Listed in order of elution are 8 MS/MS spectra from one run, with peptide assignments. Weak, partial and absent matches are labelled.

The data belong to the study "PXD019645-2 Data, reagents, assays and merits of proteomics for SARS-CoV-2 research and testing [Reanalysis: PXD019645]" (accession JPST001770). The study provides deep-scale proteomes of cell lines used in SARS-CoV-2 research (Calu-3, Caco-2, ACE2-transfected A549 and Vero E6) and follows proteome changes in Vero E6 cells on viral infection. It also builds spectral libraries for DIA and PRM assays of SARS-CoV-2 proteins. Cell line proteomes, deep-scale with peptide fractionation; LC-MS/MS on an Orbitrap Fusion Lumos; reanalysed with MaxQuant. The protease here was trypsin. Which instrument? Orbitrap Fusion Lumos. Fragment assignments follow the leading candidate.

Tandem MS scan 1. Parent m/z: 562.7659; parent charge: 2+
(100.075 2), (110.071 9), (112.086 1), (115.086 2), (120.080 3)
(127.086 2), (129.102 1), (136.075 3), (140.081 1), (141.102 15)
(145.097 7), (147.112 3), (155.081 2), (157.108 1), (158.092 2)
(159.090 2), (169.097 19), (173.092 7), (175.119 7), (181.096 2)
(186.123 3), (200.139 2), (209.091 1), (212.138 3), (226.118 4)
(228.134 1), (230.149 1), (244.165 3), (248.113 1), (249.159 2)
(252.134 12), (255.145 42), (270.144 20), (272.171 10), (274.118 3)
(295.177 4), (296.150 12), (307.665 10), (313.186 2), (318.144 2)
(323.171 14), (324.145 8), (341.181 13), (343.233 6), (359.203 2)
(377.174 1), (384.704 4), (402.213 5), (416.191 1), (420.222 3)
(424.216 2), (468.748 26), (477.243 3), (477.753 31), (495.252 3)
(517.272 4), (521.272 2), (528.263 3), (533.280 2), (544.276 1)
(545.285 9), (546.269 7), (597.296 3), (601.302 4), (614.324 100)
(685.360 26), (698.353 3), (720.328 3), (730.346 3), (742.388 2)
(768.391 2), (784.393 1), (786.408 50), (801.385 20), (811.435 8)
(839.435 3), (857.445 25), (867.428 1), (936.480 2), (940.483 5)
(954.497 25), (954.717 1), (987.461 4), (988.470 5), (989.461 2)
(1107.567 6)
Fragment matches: 175.119 is y1; 601.302 is y7; 730.346 is y8; 801.385 is y9; 987.461 is y10; 324.145 is b2; 157.108 is y1-H2O; 158.092 is y1-NH3; 377.174 is b3-H2O; 296.150 is a2; 110.071 is imm. H; 112.086 is imm. R-NH3; 159.090 is imm. W; 988.470 is y10 isotope
Peptide matches: {"HWAEGPGTGGR": "high, 90%"}
Elemental formula: C48H69N17O15 | Precursor mass error: +1.2 ppm | Bond coverage: 5 of 10

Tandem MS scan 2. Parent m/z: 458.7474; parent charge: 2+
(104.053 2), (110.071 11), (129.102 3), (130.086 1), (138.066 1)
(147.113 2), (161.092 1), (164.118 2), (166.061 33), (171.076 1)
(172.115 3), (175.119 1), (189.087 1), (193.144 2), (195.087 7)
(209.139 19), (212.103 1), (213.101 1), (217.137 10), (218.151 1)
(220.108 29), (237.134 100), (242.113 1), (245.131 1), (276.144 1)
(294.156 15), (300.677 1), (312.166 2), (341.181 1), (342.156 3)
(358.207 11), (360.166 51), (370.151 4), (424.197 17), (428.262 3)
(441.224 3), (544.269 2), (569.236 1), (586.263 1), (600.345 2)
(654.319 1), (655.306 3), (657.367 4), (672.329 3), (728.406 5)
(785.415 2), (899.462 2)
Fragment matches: 175.119 is y1; 600.345 is y5; 300.677 is y5 2+; 657.367 is y6; 728.406 is y7; 189.087 is b2; 171.076 is b2-H2O; 242.113 is b3-H2O; 161.092 is a2
Peptide matches: {"TSAGPTNLR": "high, 90%"}
Elemental formula: C37H65N13O14 | Precursor mass error: +3.1 ppm | Bond coverage: 4 of 8

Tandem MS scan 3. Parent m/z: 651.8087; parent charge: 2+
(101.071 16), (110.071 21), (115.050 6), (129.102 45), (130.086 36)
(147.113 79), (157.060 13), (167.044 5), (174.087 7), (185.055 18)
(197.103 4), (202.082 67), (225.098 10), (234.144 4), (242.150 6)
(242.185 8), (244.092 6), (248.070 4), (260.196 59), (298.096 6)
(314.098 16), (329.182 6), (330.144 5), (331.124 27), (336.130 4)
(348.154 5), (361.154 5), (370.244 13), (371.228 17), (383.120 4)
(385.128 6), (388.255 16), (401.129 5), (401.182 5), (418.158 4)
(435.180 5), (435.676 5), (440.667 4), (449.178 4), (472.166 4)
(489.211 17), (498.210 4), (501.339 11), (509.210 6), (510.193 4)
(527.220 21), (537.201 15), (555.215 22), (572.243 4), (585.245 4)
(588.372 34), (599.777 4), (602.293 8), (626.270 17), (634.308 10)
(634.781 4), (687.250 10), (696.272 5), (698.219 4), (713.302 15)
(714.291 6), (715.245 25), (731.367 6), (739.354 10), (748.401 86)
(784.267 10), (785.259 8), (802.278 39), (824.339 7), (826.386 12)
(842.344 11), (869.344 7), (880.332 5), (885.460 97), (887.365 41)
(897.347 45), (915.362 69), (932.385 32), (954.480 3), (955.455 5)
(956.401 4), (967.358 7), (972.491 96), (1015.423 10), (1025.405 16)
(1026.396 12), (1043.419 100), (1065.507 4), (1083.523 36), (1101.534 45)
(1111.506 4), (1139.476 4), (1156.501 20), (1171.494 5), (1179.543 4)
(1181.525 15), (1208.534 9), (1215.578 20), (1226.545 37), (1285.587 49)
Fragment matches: 147.113 is y1; 260.196 is y2; 388.255 is y3; 501.339 is y4; 588.372 is y5; 748.401 is y6; 885.460 is y7; 972.491 is y8; 1101.534 is y9; 1215.578 is y10; 202.082 is b2; 331.124 is b3; 418.158 is b4; 555.215 is b5; 715.245 is b6; 802.278 is b7; 915.362 is b8; 1043.419 is b9; 1156.501 is b10; 129.102 is y1-H2O; 130.086 is y1-NH3; 242.185 is y2-H2O; 370.244 is y3-H2O; 371.228 is y3-NH3; 954.480 is y8-H2O; 1083.523 is y9-H2O; 599.777 is y10-NH3 2+; 185.055 is b2-NH3; 314.098 is b3-NH3; 401.129 is b4-NH3; 537.201 is b5-H2O; 698.219 is b6-NH3; 784.267 is b7-H2O; 897.347 is b8-H2O; 449.178 is b8-H2O 2+; 1025.405 is b9-H2O; 1026.396 is b9-NH3; 1139.476 is b10-NH3; 174.087 is a2; 527.220 is a5; 687.250 is a6; 887.365 is a8; 1015.423 is a9; 197.103 is internal SH-CO; 225.098 is internal SH; 242.150 is internal LQ; 244.092 is internal NE; 248.070 is internal C[Carbamidomethyl]S; 298.096 is internal HC[Carbamidomethyl]; 329.182 is internal SLQ; 361.154 is internal C[Carbamidomethyl]SL; 385.128 is internal SHC[Carbamidomethyl]; 489.211 is internal C[Carbamidomethyl]SLQ; 498.210 is internal HC[Carbamidomethyl]SL; 101.071 is imm. Q; 110.071 is imm. H
Peptide matches: {"SNESHC[Carbamidomethyl]SLQIK": "very high, 99%"}
Elemental formula: C52H87N17O20S | Precursor mass error: -0.4 ppm | Bond coverage: 10 of 10

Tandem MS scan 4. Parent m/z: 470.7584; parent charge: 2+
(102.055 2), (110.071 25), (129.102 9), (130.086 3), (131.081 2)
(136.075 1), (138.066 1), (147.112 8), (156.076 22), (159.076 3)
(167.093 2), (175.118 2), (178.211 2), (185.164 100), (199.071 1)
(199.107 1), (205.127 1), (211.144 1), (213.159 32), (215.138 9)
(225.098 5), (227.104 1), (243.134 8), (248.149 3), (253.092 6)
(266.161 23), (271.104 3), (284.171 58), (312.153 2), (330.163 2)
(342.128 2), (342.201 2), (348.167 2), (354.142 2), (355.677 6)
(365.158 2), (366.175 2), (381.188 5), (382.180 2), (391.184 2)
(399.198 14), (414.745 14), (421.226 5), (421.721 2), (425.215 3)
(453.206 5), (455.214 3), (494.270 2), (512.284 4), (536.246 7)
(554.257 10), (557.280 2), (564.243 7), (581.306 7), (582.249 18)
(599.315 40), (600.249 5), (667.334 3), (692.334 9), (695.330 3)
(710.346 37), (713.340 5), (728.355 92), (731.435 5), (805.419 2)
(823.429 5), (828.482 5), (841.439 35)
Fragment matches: 147.112 is y1; 284.171 is y2; 399.198 is y3; 512.284 is y4; 599.315 is y5; 728.355 is y6; 841.439 is y7; 421.226 is y7 2+; 213.159 is b2; 342.201 is b3; 129.102 is y1-H2O; 130.086 is y1-NH3; 266.161 is y2-H2O; 381.188 is y3-H2O; 494.270 is y4-H2O; 581.306 is y5-H2O; 710.346 is y6-H2O; 355.677 is y6-H2O 2+; 823.429 is y7-H2O; 185.164 is a2; 215.138 is internal LE-CO; 225.098 is internal DH-CO; 243.134 is internal LE; 253.092 is internal DH; 312.153 is internal LES-H2O; 330.163 is internal LES; 366.175 is internal IDH; 453.206 is internal SIDH; 102.055 is imm. E; 110.071 is imm. H
Peptide matches: {"VLESIDHK": "very high, 99%"}
Elemental formula: C41H69N11O14 | Precursor mass error: -0.3 ppm | Bond coverage: 7 of 7

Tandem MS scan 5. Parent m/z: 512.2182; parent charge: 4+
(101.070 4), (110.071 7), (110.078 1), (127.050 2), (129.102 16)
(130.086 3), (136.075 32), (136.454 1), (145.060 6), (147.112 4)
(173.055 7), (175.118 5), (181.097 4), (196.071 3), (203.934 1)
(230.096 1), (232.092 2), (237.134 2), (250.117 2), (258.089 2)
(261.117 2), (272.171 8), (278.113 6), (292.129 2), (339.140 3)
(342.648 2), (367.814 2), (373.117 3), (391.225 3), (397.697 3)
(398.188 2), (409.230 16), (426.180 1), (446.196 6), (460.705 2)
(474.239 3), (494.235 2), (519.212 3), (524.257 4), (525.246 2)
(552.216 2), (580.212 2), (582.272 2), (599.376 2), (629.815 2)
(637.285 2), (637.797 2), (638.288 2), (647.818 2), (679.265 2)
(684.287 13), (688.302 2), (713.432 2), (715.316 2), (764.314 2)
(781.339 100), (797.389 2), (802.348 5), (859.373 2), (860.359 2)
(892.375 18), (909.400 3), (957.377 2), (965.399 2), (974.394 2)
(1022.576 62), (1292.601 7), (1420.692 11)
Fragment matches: 175.118 is y1; 272.171 is y2; 409.230 is y3; 524.257 is y4; 684.287 is y5; 342.648 is y5 2+; 781.339 is y6; 261.117 is y6 3+; 909.400 is y7; 173.055 is b2; 860.359 is b8; 974.394 is b9; 764.314 is y6-NH3; 892.375 is y7-NH3; 446.196 is y7-H2O 2+; 580.212 is b6-H2O; 145.060 is a2; 232.092 is a3; 230.096 is internal PC[Carbamidomethyl]-CO; 237.134 is internal HV; 250.117 is internal YN-CO; 258.089 is internal PC[Carbamidomethyl]; 278.113 is internal YN; 292.129 is internal YQ; 339.140 is internal SNH; 373.117 is internal PC[Carbamidomethyl]D; 101.070 is imm. Q; 110.071 is imm. H; 136.075 is imm. Y
Peptide matches: {"DGSSNHVYNYQPC[Carbamidomethyl]DHPR": "very high, 99%"}
Elemental formula: C85H120N28O30S | Precursor mass error: -0.4 ppm | Bond coverage: 10 of 16

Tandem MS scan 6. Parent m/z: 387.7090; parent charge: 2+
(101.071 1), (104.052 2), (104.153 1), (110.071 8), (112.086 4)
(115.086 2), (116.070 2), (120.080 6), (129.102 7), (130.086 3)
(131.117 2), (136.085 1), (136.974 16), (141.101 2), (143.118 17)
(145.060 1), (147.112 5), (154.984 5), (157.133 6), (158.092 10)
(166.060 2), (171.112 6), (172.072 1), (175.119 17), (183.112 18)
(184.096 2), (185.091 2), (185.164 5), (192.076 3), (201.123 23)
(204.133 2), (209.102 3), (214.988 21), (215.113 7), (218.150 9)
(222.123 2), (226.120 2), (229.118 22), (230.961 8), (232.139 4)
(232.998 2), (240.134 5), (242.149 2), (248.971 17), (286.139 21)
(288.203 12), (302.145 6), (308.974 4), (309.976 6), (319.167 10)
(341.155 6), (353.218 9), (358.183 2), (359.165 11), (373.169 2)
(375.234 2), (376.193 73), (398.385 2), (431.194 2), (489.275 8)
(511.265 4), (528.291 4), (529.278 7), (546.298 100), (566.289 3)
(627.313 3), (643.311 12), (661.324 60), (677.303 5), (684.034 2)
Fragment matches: 175.119 is y1; 232.139 is y2; 376.193 is y4; 489.275 is y5; 546.298 is y6; 661.324 is y7; 229.118 is b2; 286.139 is b3; 158.092 is y1-NH3; 215.113 is y2-NH3; 302.145 is y3-NH3; 358.183 is y4-H2O; 359.165 is y4-NH3; 528.291 is y6-H2O; 643.311 is y7-H2O; 201.123 is a2; 143.118 is internal GL-CO; 145.060 is internal GS; 171.112 is internal GL; 112.086 is imm. R-NH3
Peptide matches: {"LDGLGSGR": "very high, 99%"}
Elemental formula: C31H55N11O12 | Precursor mass error: +0.4 ppm | Bond coverage: 6 of 7

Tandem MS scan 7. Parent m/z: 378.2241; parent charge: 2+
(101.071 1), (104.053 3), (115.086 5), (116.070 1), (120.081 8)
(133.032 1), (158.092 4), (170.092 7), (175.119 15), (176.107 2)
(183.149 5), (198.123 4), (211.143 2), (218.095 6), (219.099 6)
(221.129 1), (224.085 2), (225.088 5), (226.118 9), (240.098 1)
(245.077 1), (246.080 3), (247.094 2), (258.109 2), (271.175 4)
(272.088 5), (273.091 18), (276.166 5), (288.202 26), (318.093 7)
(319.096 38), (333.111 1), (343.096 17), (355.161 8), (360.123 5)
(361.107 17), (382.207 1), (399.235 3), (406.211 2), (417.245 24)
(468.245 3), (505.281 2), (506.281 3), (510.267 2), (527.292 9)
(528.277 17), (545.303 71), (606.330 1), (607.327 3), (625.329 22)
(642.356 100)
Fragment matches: 175.119 is y1; 288.202 is y2; 226.118 is b3; 355.161 is b4; 468.245 is b5; 158.092 is y1-NH3; 271.175 is y2-NH3; 101.071 is a2; 198.123 is a3
Peptide matches: {"GAPELLR": "low, 50%"}

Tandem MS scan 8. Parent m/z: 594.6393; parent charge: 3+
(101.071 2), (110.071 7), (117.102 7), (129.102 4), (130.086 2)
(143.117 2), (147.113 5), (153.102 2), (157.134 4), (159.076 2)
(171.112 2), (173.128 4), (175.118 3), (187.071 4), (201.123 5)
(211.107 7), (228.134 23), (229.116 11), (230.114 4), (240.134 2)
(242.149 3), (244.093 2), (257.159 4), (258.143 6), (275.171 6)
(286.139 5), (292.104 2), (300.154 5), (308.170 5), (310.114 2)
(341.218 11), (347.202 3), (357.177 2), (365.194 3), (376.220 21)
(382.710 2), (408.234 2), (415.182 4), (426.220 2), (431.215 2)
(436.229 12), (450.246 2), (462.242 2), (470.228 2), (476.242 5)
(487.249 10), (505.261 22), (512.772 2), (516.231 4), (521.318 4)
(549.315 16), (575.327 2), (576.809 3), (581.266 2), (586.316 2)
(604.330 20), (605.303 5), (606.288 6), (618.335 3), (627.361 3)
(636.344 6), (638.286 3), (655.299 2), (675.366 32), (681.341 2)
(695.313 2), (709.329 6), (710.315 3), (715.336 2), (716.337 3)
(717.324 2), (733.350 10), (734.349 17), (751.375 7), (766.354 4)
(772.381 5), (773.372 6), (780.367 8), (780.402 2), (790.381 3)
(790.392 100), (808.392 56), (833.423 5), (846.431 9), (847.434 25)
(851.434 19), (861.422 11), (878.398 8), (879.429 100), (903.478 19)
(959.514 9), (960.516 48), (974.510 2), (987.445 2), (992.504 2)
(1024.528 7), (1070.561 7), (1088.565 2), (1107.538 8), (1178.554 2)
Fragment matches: 147.113 is y1; 275.171 is y2; 376.220 is y3; 505.261 is y4; 604.330 is y5; 675.366 is y6; 790.392 is y7; 903.478 is y8; 974.510 is y9; 171.112 is b2; 308.170 is b3; 365.194 is b4; 436.229 is b5; 549.315 is b6; 636.344 is b7; 751.375 is b8; 808.392 is b9; 879.429 is b10; 992.504 is b11; 1107.538 is b12; 129.102 is y1-H2O; 130.086 is y1-NH3; 257.159 is y2-H2O; 258.143 is y2-NH3; 487.249 is y4-H2O; 586.316 is y5-H2O; 772.381 is y7-H2O; 773.372 is y7-NH3; 153.102 is b2-H2O; 618.335 is b7-H2O; 790.381 is b9-H2O; 861.422 is b10-H2O; 431.215 is b10-H2O 2+; 143.117 is a2; 408.234 is a5; 521.318 is a6; 780.402 is a9; 851.434 is a10; 159.076 is internal DA-CO; 173.128 is internal LS-CO; 187.071 is internal DA; 201.123 is internal LS; 229.116 is internal ID; 230.114 is internal TQ; 242.149 is internal GAL; 244.093 is internal DGA; 286.139 is internal DAV; 300.154 is internal AID; 357.177 is internal DGAI; 415.182 is internal DAVE; 101.071 is imm. Q; 110.071 is imm. H
Peptide matches: {"VAHGALSDGAIDAVETQK": "high, 90%", "VAHGALSDGALDAVETQK": "very low, 10%"}
These differ only by I and L, which have the same mass.
Elemental formula: C75H124N22O28 | Precursor mass error: +0.3 ppm | Bond coverage: 16 of 17